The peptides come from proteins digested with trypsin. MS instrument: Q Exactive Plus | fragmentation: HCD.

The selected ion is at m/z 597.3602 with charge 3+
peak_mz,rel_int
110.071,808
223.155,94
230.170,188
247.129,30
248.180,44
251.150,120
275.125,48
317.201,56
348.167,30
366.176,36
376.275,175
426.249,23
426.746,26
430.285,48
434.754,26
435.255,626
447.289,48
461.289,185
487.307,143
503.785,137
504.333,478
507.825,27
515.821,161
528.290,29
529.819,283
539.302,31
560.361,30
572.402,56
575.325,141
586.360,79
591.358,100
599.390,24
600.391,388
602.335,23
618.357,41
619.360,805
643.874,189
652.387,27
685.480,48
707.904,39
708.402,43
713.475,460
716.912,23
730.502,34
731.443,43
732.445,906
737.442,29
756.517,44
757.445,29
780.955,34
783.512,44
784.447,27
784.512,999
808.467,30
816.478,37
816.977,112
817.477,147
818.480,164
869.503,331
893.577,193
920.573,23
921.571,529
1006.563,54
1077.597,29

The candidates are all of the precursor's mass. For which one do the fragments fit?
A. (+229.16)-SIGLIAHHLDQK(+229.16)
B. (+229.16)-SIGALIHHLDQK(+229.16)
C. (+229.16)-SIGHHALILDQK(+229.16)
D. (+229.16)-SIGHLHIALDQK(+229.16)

The answer is A. Tally of matched b and y ions: 24 for A, 20 for B, 13 for C and 13 for D.

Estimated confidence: 0.99
Fragment ions: 376.275 y1 | 504.333 y2 | 619.360 y3 | 732.445 y4 | 869.503 y5 | 435.255 y5^2 | 1006.563 y6 | 503.785 y6^2 | 1077.597 y7 | 539.302 y7^2 | 652.387 y9^2 | 737.442 y11^2 | 317.201 b1 | 430.285 b2 | 487.307 b3 | 600.391 b4 | 713.475 b5 | 784.512 b6 | 921.571 b7 | 461.289 b7^2 | 529.819 b8^2 | 586.360 b9^2 | 643.874 b10^2 | 707.904 b11^2 | 602.335 y3-17 | 426.249 y5-18^2 | 426.746 y5-17^2 | 685.480 a5 | 756.517 a6 | 893.577 a7 | 591.358 parent-18^3 | 223.155 HL-28 internal | 247.129 HH-28 internal | 251.150 HL internal | 275.125 HH internal | 366.176 HLD internal | 110.071 immonium H | 230.170 intact tag | 708.402 b11^2 13C